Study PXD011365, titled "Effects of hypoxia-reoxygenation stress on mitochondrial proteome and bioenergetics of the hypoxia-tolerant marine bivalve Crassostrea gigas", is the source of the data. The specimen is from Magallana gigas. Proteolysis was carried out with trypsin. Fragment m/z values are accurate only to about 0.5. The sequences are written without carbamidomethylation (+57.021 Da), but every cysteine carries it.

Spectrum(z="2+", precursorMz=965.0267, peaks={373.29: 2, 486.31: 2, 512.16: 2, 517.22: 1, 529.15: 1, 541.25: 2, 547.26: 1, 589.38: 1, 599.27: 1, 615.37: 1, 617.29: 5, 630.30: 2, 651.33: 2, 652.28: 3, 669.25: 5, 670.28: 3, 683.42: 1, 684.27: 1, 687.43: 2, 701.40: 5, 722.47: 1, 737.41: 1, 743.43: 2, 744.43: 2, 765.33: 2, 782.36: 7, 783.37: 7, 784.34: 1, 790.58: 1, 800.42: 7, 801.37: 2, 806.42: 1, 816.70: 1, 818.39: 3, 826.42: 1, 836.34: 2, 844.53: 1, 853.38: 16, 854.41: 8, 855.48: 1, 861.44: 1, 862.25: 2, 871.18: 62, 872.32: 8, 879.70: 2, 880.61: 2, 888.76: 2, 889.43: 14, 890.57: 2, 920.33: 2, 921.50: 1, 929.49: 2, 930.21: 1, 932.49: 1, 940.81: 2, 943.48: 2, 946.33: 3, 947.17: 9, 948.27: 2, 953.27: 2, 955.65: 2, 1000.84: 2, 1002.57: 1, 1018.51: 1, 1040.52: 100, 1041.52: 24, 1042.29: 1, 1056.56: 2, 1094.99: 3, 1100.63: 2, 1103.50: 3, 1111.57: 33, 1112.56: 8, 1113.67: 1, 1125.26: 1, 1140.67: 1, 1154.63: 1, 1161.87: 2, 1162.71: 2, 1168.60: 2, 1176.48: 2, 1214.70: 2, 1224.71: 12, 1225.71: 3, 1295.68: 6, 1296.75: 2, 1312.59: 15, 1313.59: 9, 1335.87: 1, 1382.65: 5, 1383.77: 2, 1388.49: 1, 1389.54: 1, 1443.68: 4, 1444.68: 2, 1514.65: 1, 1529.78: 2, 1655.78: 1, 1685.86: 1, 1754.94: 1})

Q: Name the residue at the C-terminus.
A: Arginine, i.e. R.

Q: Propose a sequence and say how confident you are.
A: STPNFSALAPSLQELVVR [firm, 99%]

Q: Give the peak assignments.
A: 617.29 = b6-NH3, 800.42 = b8-H2O, 818.39 = b8, 871.18 = y16 2+, 889.43 = b9, 890.57 = b9 iso1, 1040.52 = y9, 1041.52 = y9 iso1, 1111.57 = y10, 1112.56 = y10 iso1, 1168.60 = b12-H2O, 1224.71 = y11, 1225.71 = y11 iso1, 1295.68 = y12, 1382.65 = y13, 1383.77 = y13 iso1, 1443.68 = b14, 1444.68 = b14 iso1

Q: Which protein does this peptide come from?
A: Calcium-transporting ATPase (CGI_10023684, K1QZU8), residues 477 to 494 (shared; other genes: 1).